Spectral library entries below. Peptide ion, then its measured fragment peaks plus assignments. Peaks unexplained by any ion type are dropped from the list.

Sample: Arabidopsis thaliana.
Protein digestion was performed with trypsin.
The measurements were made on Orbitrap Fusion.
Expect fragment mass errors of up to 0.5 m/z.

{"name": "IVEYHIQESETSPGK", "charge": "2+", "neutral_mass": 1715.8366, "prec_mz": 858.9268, "mz": [301.26,753.00,755.47,1075.57,688.44,614.45,607.05,185.11,962.53,129.14,1212.66,945.56,147.25,1399.63,1012.35], "y": [1000,875,799,691,596,542,529,517,497,447,421,362,352,337,334], "ion": ["y3","y13(2+)","b6","y10","y12(2+) or y7-17","a5","y11(2+)","a2","y9","y1-18","y11","y9-17","y1","b12-17","b8"]}
How sure: confident, 99%

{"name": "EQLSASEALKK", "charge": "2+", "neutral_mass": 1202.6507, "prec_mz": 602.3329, "mz": [833.50,258.29,946.59,834.51,593.23,947.66,129.25,147.20,473.84,746.51,1074.56,371.27,388.38,417.34,343.36,275.31,816.45,230.19,458.38], "y": [1000,906,487,467,401,247,225,182,182,172,132,126,123,112,110,93,91,76,74], "ion": ["y8","b2","y9","y8+i","precursor-18(2+)","y9+i","y1-18","y1","y9(2+)","y7","y10","b3","y3","y8(2+)","a3","y2","b8","a2","b4"]}
How sure: confident, 99%

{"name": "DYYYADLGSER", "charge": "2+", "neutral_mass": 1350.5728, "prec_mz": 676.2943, "mz": [910.49,136.20,251.17,747.48,279.15,1073.61,561.39,911.46,667.70,1074.59,442.26,448.27,748.40,175.22,658.47], "y": [1000,944,902,890,585,530,485,433,412,407,346,327,296,194,124], "ion": ["y8","imm Y","a2","y7","b2","y9","y5","y8+i","precursor-18(2+)","y9+i","b3","y4","y7+i","y1","y6-18 or b5-18"]}
How sure: confident, 99%

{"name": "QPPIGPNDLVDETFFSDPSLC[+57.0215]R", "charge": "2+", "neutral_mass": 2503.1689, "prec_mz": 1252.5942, "mz": [1243.88,632.34,1140.32,981.62,1473.68,1188.90,1358.55,1034.89,1229.52,1006.65,747.44,1014.66,633.32,476.35,915.56,802.52,834.47,419.33], "y": [1000,347,302,148,124,118,102,93,84,83,81,81,81,79,69,68,65,51], "ion": ["precursor-18(2+)","y5","y20(2+)","y8","y12","y21(2+)","y11","y18(2+)","y10","y17(2+)","y6","b10-17","y5+i","b5-17","b9-17","b8-17","y7","b4-17"]}
How sure: confident, 99%

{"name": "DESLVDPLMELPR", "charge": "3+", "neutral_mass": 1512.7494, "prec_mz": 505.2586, "mz": [426.13,245.13,378.88], "y": [1000,622,476], "ion": ["b8-18(2+)","b2","b7(2+)"]}
How sure: probable, 90%